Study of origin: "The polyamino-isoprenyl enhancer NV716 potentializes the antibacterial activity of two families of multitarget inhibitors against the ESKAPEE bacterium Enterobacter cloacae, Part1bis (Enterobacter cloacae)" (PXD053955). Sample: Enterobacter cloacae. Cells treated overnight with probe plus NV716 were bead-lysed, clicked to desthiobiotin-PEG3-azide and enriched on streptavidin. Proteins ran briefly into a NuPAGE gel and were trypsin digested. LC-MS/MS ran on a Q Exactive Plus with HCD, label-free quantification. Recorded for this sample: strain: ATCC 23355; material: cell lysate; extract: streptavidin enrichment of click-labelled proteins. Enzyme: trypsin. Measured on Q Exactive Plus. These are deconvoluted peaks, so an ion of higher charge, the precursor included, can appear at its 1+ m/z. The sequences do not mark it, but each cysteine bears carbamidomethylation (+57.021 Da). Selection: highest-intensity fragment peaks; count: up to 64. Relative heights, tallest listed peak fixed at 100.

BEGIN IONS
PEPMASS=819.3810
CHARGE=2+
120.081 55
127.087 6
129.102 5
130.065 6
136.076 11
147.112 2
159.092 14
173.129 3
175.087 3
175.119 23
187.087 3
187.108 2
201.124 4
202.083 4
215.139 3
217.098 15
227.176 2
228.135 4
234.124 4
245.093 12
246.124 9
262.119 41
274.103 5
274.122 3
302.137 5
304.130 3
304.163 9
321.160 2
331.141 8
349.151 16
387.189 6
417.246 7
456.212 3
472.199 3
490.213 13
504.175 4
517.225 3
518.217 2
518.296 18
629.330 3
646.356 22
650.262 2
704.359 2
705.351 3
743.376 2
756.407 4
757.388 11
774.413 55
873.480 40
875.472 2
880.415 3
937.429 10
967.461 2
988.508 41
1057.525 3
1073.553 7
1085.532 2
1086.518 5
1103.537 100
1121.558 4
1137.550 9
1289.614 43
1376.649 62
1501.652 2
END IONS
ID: FNSWDDVQQTLER
Conf.: near certain
PTMs: none | Chemical formula: C71H104N20O25 | Precursor mass error: -0.4 ppm | Matched intensity: 81% | Bonds covered: 11 of 12 | From protein: NADPH-dependent 7-cyano-7-deazaguanine reductase (queF, A0A7H8UGN2) | Precursor neutral mass: 1636.747 Da
Peak annotations:
- immonium F, 120.081
- immonium W, 159.092
- y1, 175.119
- int NS, 202.083
- int TL, 215.139
- int VQ, 228.135
- a2, 234.124
- b2-NH3, 245.093
- int SW-CO, 246.124
- b2, 262.119
- int SW, 274.122
- y2, 304.163
- a3, 321.160
- b3-H2O, 331.141
- b3, 349.151
- y3, 417.246
- int SWDD, 504.175
- b4-H2O, 517.225
- y4, 518.296
- y5-NH3, 629.330
- y5, 646.356
- b5, 650.262
- y6-H2O, 756.407
- y6-NH3, 757.388
- y6, 774.413
- y7, 873.480
- y8, 988.508
- y9-H2O, 1085.532
- y9-NH3, 1086.518
- y9, 1103.537
- y10, 1289.614
- y11, 1376.649